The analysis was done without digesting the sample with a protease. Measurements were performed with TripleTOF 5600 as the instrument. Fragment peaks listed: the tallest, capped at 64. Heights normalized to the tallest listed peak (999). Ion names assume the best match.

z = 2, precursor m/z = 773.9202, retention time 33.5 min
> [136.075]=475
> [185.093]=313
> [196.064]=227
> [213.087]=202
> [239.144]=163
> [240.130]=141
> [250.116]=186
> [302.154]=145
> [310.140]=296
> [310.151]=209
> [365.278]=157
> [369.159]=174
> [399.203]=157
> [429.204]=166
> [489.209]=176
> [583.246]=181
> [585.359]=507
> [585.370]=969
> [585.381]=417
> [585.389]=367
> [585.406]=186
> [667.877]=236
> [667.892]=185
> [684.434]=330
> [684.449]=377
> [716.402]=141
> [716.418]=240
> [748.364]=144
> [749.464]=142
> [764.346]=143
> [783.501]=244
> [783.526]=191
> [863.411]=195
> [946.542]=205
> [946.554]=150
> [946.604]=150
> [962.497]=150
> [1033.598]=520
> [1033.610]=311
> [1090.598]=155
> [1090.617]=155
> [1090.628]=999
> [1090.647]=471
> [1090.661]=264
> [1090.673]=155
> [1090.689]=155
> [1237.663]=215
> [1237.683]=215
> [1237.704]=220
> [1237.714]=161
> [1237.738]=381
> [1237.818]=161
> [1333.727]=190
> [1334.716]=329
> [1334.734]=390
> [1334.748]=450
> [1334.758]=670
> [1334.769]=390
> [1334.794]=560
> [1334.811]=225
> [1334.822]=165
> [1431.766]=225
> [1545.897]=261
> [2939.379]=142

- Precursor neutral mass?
  (m/z − 1.00728) × 2 = 1545.826 Da.

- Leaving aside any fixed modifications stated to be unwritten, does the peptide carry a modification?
  No reportable modification.

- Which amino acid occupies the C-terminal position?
  Arginine (R).

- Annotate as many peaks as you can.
  585.370 [y5]; 684.434 [y6 +V]; 783.501 [y7 +V]; 946.554 [y8 +Y]; 1033.610 [y9 +S]; 1090.628 [y10 +G]; 1237.704 [y11 +F]; 1334.748 [y12 +P]; 667.877 [y12++]; 1431.766 [y13 +P]; 716.402 [y13++]; 213.087 [b2 +DP]; 310.140 [b3 +P]; 764.346 [b7]; 863.411 [b8 +V]; 962.497 [b9 +V]; 583.246 [b6-H2O]; 185.093 [a2]; 302.154 [int(PFG)]; 399.203 [int(PPFG)]; 136.075 [Y immonium]

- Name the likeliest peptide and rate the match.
  DPPFGSYVVPITVR [0.99]

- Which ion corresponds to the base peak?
  m/z 1090.628 = y10; the last 10 residues (GSYVVPITVR), charge 1+.

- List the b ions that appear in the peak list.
  b2, b3, b7, b8 and b9.

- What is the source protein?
  Desmocollin-2 (DSC2, Q02487), residues 640 to 653.

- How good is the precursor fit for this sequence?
  Against the calculated m/z of 773.9168, the error is +4.3 ppm.